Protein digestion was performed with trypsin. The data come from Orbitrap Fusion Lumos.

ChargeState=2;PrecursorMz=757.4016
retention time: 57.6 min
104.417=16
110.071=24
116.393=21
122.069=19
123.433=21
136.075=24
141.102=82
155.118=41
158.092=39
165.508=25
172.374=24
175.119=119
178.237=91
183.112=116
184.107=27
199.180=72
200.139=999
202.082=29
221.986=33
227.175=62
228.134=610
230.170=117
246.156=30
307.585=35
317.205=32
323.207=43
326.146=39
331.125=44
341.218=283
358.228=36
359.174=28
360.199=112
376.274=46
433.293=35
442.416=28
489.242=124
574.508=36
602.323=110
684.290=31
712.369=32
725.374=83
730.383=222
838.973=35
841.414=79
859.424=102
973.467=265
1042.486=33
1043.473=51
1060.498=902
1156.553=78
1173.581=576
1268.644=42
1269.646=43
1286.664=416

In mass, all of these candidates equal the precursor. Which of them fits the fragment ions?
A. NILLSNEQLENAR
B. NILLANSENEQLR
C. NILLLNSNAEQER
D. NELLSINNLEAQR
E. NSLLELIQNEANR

Result: A, NILLSNEQLENAR.

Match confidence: 0.99
Annotation:
158.09	y1-NH3
175.12	y1
199.18	IL-CO internal
200.14	a2
202.08	SN internal
227.18	IL internal
228.13	b2
246.16	y2
323.21	b3-H2O
331.13	SNE internal
341.22	b3
360.20	y3
489.24	y4
602.32	y5
712.37	y6-H2O
730.38	y6
841.41	y7-H2O
859.42	y7
973.47	y8
1042.49	y9-H2O
1043.47	y9-NH3
1060.50	y9
1156.55	y10-NH3
1173.58	y10
1268.64	b11
1269.65	y11-NH3
1286.66	y11